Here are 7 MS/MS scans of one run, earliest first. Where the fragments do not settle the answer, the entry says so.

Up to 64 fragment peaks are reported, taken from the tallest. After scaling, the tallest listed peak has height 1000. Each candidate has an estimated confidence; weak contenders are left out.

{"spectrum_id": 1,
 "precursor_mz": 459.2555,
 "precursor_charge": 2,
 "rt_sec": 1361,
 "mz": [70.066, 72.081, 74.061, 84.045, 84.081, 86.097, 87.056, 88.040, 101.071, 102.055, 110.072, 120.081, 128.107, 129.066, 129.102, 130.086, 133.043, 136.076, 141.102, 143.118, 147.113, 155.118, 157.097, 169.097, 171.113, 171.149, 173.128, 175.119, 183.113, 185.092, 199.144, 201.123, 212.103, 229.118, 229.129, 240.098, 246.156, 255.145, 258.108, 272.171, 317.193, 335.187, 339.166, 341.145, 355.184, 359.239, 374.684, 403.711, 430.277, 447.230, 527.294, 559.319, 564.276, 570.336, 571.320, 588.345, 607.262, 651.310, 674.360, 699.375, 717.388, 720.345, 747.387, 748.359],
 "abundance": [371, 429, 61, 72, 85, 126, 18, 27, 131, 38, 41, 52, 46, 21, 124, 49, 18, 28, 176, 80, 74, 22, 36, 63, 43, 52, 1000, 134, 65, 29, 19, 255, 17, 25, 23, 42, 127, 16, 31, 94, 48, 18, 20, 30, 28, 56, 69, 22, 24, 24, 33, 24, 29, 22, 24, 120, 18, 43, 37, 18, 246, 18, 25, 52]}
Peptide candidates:
1. TVEQTIAR	probable
Matched peaks: 72.081 imm(V); 74.061 a1; 84.045 imm(E-H2O); 86.097 imm(L/I); 101.071 imm(Q); 102.055 imm(E); 173.128 a2; 175.119 y1; 183.113 b2-H2O; 201.123 b2; 229.118 internal-VE; 229.129 y2-NH3; 240.098 internal-EQ-H2O; 246.156 y2; 258.108 internal-EQ; 359.239 y3; 570.336 y5-H2O; 571.320 y5-NH3; 588.345 y5; 699.375 y6-H2O; 717.388 y6

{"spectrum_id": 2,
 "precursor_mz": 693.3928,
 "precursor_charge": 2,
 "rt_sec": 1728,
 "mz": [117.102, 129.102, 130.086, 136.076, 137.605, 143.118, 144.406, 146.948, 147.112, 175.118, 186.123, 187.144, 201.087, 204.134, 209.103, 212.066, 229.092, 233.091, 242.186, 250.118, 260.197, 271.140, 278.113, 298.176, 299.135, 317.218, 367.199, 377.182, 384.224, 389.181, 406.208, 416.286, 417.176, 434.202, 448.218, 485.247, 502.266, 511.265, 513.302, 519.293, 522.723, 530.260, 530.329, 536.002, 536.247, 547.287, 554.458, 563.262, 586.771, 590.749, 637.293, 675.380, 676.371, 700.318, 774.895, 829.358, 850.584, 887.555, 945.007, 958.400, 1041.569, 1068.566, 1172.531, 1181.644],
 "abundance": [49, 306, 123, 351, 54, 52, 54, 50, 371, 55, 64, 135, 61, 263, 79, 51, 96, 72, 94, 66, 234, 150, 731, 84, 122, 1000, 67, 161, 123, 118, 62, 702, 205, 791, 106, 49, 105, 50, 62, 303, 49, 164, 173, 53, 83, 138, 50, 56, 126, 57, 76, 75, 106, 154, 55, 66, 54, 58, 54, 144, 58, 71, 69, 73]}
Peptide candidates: not identified

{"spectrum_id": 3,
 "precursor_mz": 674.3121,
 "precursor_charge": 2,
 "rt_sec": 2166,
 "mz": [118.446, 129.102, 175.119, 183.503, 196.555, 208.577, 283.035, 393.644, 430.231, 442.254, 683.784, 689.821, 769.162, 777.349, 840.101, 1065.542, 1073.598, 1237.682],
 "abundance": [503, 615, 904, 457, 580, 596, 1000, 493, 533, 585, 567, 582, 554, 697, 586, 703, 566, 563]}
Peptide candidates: unidentified

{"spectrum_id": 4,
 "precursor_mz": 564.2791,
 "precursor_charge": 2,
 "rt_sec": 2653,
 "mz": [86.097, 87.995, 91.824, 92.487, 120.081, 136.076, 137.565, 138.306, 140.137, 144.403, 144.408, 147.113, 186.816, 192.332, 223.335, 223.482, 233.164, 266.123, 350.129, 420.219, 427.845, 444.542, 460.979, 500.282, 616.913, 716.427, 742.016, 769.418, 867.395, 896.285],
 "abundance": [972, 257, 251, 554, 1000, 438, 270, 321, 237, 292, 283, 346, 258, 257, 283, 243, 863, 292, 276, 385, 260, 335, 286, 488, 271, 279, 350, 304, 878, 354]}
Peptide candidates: no peptide assigned

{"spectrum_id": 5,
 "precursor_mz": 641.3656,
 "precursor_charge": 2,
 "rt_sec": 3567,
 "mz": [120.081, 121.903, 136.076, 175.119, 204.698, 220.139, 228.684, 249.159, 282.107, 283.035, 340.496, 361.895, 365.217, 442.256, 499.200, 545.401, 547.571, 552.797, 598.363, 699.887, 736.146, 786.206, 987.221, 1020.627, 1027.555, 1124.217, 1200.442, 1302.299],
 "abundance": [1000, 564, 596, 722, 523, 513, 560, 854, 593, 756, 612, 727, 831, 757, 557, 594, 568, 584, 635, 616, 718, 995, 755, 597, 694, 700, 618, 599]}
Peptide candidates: no peptide assigned

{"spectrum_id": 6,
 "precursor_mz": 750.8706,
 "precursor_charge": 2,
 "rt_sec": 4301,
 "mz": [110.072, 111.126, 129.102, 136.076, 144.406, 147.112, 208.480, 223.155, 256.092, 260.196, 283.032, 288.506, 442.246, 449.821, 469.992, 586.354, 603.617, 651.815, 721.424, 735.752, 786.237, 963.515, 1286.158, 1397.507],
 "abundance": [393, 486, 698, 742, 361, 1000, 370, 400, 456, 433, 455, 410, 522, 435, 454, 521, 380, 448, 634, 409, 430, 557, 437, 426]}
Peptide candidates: no reliable match

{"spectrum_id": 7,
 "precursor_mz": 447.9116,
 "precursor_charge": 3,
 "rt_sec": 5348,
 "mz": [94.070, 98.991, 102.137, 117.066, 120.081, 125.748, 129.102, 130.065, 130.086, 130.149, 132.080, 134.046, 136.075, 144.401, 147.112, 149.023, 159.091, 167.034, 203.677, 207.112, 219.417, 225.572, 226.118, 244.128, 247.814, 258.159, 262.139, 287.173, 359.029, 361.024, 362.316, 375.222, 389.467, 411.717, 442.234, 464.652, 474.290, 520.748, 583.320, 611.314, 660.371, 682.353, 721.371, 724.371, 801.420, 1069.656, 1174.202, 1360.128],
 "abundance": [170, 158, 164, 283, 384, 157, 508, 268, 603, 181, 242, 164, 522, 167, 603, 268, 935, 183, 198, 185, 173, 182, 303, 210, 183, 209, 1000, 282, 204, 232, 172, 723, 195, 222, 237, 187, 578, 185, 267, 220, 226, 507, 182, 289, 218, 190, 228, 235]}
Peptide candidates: no reliable match

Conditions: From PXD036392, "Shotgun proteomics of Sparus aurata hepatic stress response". Organism: Sparus aurata. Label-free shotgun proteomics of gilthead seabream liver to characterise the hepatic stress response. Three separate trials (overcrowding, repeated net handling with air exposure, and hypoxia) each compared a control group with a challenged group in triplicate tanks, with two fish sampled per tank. Liver proteins extracted in urea/thiourea/CHAPS, cleaned up, SP3 digestion with Trypsin/LysC; 500 ng peptides on nanoLC (50 cm C18 EASY-Spray) coupled to Q Exactive, positive-mode DDA top-10 HCD, label-free. The sample: material: liver; trial: net handling; time: 45 days. The protein sample was treated with trypsin for digestion. The instrument in this experiment was Q Exactive.